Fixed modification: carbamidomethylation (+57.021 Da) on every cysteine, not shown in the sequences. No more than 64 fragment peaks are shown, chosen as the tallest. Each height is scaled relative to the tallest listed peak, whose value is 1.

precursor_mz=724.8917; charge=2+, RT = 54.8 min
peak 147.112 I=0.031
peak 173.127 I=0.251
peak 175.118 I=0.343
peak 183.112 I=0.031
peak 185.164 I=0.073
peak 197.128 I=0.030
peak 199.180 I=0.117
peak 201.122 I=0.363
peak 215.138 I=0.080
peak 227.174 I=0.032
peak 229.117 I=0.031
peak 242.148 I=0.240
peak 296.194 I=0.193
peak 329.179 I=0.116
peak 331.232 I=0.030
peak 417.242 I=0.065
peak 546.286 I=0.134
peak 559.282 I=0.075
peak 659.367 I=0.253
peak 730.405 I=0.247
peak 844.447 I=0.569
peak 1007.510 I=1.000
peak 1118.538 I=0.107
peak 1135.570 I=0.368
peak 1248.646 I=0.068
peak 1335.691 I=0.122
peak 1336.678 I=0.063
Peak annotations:
y1: 175.118
y3: 417.242
y4: 546.286
y5: 659.367
y6: 730.405
y7: 844.447
y8: 1007.510
y9: 1135.570
y10: 1248.646
y11: 1335.691
b2: 201.122
y9-NH3: 1118.538
y9-H2O^2+: 559.282
b2-H2O: 183.112
b3-H2O: 296.194
a2: 173.127
int LQ: 242.148
int SLQ: 329.179
Likeliest peptide: ISLQYNALELER [99%]
Molecular formula: C64H105N17O21
Calculated mass: 1447.7671 Da
Precursor mass error: +1.2 ppm
Share of listed intensity explained: 90%
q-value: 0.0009
Residues whose order the peaks leave open: L10-E11

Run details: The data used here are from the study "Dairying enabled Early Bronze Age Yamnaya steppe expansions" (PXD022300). Enzyme: trypsin. The mass spectrometer used for acquisition was Q Exactive HF.